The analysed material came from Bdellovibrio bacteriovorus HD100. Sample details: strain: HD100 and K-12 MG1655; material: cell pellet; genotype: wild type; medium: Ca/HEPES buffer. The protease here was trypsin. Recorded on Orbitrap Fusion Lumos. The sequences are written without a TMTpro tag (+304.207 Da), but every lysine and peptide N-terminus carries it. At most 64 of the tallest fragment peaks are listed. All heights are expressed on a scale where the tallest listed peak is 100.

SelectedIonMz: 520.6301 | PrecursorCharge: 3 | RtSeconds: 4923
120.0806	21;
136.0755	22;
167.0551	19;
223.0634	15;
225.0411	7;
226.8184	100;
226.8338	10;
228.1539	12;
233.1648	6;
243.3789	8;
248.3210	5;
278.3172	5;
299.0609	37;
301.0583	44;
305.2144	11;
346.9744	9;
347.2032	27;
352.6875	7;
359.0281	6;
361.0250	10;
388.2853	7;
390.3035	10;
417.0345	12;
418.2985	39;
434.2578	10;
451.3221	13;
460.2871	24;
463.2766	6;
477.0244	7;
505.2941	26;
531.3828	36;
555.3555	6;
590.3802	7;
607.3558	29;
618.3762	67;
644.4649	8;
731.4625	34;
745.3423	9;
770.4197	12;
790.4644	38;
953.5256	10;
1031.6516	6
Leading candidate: LLSGDYFIATR
Match probability: 0.99
Calculated mass: 1558.8680 Da; Error: +0.3 ppm; Explained intensity: 35%; Protein: Penicillin-binding protein 1B (mrcB, Q6MI27); Residues: 109-119; Neutral mass: 1558.868 Da
Peak labels: 347.20 y3 +ATR, 460.29 y4 +I, 607.36 y5 +F, 770.42 y6 +Y, 418.30 b1 +L, 531.38 b2 +L, 790.46 b5 +SGD, 953.53 b6 +Y, 390.30 a1, 120.08 imm. F, 136.08 imm. Y, 305.21 intact tag